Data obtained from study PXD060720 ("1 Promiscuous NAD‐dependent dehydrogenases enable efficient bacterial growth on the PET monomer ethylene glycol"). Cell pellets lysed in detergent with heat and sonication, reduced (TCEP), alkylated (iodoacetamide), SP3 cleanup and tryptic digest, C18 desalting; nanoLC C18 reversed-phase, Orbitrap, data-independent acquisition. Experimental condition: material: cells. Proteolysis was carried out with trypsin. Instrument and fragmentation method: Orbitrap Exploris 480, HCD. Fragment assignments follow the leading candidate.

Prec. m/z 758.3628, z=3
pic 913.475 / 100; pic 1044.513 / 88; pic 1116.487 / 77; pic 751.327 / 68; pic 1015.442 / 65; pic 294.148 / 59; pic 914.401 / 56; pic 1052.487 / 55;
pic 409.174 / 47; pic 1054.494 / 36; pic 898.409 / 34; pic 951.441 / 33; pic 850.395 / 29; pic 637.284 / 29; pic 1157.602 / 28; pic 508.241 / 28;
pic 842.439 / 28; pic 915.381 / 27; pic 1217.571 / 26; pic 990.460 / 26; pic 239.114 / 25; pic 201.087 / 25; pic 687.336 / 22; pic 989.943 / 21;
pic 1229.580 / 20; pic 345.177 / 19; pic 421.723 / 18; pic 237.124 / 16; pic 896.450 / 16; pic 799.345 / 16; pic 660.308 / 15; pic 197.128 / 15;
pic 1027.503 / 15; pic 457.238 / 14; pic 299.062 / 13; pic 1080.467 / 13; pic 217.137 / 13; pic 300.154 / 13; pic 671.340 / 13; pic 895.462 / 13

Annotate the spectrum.
mz,ion
294.148,y2
345.177,y3-CH4SO
409.174,y3
421.723,b8^2+
457.238,b9^2+
508.241,y4
637.284,y5
671.340,b13-H2O^2+
751.327,y6
842.439,b8
850.395,y15-H2O^2+
895.462,b9-H2O
896.450,b9-NH3
913.475,b9
914.401,y7
951.441,y8-CH4SO
990.460,b18^2+
1015.442,y8
1027.503,b10-NH3
1044.513,b10
1052.487,y9-CH4SO
1116.487,y9
1157.602,b11
1229.580,y10

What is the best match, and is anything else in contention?
LKDAQNTAAMLTTYNEVDM(ox)K
Match confidence: secure
Alternative assignments: none found

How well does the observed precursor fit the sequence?
The error is -2.2 ppm, given a calculated m/z of 758.3645.

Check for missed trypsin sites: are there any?
n = 1; after K2.

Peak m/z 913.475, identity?
Ion b9 is the peak at m/z 913.475: the first 9 residues (LKDAQNTAA), charge 1+.